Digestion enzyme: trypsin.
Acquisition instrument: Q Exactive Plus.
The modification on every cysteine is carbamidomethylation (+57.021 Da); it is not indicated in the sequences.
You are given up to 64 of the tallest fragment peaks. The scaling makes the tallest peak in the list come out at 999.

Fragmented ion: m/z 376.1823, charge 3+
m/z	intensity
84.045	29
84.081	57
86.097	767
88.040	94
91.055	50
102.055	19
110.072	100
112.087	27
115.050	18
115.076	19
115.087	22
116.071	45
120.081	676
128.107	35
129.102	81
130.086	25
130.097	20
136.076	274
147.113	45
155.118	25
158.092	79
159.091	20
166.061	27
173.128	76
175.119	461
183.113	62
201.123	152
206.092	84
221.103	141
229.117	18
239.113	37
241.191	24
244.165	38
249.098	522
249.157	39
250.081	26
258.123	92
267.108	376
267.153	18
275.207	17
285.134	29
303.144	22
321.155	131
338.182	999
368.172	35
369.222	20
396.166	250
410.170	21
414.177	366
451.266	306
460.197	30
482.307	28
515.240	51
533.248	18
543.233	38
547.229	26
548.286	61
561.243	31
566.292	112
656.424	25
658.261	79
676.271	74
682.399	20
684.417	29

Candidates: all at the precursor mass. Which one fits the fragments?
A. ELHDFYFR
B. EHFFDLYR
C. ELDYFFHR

Best fit: B

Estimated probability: 99%
Peak labels: y1 at 175.12 | y2 at 338.18 | y3 at 451.27 | y4 at 566.29 | b2 at 267.11 | b3 at 414.18 | b4 at 561.24 | b5 at 676.27 | y1-NH3 at 158.09 | y2-NH3 at 321.16 | y4-H2O at 548.29 | b2-H2O at 249.10 | b3-H2O at 396.17 | b4-H2O at 543.23 | b5-H2O at 658.26 | a1 at 102.06 | a2 at 239.11 | a4 at 533.25 | int. DL-CO at 201.12 | int. DL at 229.12 | int. HF at 285.13 | int. FFD at 410.17 | int. HFFD at 547.23 | imm. E-H2O at 84.05 | imm. L/I at 86.10 | imm. D at 88.04 | imm. H at 110.07 | imm. R-NH3 at 112.09 | imm. F at 120.08 | imm. Y at 136.08